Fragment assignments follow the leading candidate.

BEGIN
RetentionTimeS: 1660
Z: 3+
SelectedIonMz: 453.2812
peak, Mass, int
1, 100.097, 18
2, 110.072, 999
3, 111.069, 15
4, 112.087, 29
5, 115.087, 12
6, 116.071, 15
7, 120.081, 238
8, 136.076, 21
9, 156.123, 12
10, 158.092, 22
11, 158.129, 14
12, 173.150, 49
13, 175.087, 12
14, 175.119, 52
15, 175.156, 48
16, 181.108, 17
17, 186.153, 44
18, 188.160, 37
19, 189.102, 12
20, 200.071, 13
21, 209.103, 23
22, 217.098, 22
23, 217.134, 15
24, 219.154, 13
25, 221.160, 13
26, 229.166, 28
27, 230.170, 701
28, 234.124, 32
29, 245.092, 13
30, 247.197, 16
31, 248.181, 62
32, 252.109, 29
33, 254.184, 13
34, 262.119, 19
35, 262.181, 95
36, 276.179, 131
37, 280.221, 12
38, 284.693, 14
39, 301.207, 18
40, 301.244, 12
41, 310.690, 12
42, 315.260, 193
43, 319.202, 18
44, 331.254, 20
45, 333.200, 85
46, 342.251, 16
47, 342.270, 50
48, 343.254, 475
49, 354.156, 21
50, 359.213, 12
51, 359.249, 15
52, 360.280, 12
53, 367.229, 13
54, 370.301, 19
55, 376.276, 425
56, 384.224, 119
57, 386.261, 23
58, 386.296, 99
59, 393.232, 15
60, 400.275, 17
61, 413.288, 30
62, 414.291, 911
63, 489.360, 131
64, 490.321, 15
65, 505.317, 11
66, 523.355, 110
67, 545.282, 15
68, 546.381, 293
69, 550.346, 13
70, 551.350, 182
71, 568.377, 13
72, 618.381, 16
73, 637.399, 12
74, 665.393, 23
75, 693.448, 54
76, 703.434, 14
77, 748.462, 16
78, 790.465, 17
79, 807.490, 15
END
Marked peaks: 376.276 y1 +K[TMT6plex] | 489.360 y2 +L | 546.381 y3 +G | 693.448 y4 +F | 807.490 y5 +N | 343.254 b1 +[TMT6plex]-I | 414.291 b2 +A | 551.350 b3 +H | 276.179 b3 2+ | 665.393 b4 +N | 333.200 b4 2+ | 359.249 y1-NH3 | 790.465 y5-NH3 | 315.260 a1 | 386.296 a2 | 523.355 a3 | 637.399 a4 | 181.108 internal AH-CO | 209.103 internal AH | 234.124 internal NF-CO | 252.109 internal HN | 262.119 internal NF | 110.072 immonium H | 120.081 immonium F | 230.170 intact tag
Proposed peptides:
#1 [TMT6plex]-IAHNFGLK[TMT6plex] | very strong, 99%
PTMs: a TMT 6/10/11-plex tag on the N-terminus and a TMT 6/10/11-plex tag on K8; Elemental formula: C58[13C]8H106N14[15N]2O14; Precursor mass error: -4.8 ppm; Matched intensity: 80%; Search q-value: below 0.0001; From protein: Adenylate kinase 4, mitochondrial (ak4, Q6NUY0); Residues: 24-31; Protein's organism: Danio rerio; Residues the ladder does not order: none

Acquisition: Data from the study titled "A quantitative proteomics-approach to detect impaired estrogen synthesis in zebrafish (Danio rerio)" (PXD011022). organism=Danio rerio. Sample conditions: material: testis; time: 21 days exposure. Proteins were proteolysed with trypsin. The mass spectrometer used for acquisition was Q Exactive.